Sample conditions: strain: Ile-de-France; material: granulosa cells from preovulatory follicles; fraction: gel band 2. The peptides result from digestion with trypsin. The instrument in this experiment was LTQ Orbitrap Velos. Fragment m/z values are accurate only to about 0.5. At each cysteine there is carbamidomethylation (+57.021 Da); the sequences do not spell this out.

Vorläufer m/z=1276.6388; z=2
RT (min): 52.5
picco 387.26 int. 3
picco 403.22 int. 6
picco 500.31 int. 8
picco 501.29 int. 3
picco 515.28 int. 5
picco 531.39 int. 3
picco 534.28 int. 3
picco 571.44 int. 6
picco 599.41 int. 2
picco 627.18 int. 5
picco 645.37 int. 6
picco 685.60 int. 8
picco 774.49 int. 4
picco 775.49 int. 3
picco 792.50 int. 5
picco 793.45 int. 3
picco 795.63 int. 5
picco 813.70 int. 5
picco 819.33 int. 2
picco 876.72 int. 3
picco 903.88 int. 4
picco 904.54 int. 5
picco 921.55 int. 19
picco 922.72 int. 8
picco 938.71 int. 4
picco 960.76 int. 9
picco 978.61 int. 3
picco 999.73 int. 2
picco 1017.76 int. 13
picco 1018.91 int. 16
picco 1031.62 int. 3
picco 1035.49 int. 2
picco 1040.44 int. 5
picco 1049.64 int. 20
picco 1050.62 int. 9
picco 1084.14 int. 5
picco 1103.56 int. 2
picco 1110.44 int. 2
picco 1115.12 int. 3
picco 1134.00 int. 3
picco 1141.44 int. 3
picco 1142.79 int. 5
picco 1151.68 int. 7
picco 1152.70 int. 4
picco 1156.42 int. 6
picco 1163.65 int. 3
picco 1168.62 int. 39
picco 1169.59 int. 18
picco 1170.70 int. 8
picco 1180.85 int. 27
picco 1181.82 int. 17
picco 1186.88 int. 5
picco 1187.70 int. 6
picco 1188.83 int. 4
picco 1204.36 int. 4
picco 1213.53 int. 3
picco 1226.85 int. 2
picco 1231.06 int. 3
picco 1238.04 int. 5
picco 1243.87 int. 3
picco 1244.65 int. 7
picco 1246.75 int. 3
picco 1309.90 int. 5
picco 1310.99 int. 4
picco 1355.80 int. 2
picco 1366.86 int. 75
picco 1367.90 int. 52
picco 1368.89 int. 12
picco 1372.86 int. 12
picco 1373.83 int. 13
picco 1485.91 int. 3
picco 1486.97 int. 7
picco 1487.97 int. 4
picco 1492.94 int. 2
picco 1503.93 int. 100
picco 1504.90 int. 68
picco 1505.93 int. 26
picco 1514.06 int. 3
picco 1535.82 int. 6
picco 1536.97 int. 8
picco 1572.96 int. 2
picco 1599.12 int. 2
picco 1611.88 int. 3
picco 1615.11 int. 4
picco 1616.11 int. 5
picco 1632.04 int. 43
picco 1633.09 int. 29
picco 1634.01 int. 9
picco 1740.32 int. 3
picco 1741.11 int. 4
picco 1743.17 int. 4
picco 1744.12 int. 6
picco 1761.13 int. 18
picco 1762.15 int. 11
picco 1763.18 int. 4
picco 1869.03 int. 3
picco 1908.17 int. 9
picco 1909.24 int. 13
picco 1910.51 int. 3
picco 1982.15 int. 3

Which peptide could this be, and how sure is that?
KNCELFEKHGEYGFQNALIVR, 99%

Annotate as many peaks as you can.
403.22,b(3)
515.28,b(4)-17
571.44,y(5)
645.37,b(5)
685.60,y(6)
774.49,b(6)-18
792.50,b(6)
793.45,b(6) isotope
795.63,y(7)-18
813.70,y(7)
904.54,b(7)-17
921.55,b(7)
922.72,b(7) isotope
960.76,y(8)
999.73,y(9)-18
1017.76,y(9)
1031.62,b(8)-18
1049.64,b(8)
1050.62,b(8) isotope
1168.62,b(9)-18
1169.59,b(9)-18 isotope
1180.85,y(10)
1181.82,y(10) isotope
1186.88,b(9)
1243.87,b(10)
1309.90,y(11)
1310.99,y(11) isotope
1355.80,b(11)-17
1366.86,y(12)
1367.90,y(12) isotope
1372.86,b(11)
1373.83,b(11) isotope
1485.91,y(13)-18
1486.97,y(13)-17
1487.97,y(13)-17 isotope
1503.93,y(13)
1504.90,y(13) isotope
1535.82,b(12)
1632.04,y(14)
1633.09,y(14) isotope
1744.12,y(15)-17
1761.13,y(15)
1762.15,y(15) isotope
1908.17,y(16)
1909.24,y(16) isotope
1982.15,b(16)

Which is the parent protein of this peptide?
Albumin (ALB, P14639), residues 413 to 433 (other genes whose proteins hold it: 1).